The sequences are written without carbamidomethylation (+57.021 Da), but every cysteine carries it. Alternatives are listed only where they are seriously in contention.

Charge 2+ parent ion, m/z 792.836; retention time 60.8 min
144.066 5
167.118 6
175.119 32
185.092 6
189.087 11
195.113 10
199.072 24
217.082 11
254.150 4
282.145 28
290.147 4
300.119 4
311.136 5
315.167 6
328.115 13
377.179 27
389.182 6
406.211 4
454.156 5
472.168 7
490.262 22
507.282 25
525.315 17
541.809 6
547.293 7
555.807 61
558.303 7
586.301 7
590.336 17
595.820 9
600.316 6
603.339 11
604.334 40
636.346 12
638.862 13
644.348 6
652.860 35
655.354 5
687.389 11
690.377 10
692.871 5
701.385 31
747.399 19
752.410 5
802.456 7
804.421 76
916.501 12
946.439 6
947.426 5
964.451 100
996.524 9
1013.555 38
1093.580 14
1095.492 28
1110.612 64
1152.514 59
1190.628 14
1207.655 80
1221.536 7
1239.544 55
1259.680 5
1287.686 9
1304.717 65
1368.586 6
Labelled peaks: 175.12 is y1, 189.09 is a2, 199.07 is b2-H2O, 217.08 is b2, 290.15 is y2, 315.17 is internal GGSI, 328.12 is b3-H2O, 377.18 is y3, 472.17 is b5-H2O, 490.26 is y4, 690.38 is y6, 747.40 is y7, 804.42 is y8, 946.44 is y9-H2O, 947.43 is y9-NH3, 964.45 is y9, 1095.49 is y10, 1152.51 is y11, 1221.54 is y12-H2O, 1239.54 is y12, 1368.59 is y13
Rank 1: DTESGMCGGSIISDR (confidence 0.99)
PTMs: only the fixed ones; Chemical formula: C60H101N19O27S2; Calculated mass: 1583.6556 Da; Share of listed intensity explained: 42%; Cleavages seen: 12 of 14; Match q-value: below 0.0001; Measured neutral mass: 1583.657 Da

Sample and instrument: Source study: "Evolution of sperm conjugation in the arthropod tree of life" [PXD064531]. The sample: organism: Cuerna striata; material: spermatostyles (pooled from several males); extract: SDS-PAGE gel slice, in-gel tryptic digest; fraction: gel slice 2. The digestion used trypsin. The measurements were made on Orbitrap Fusion Lumos.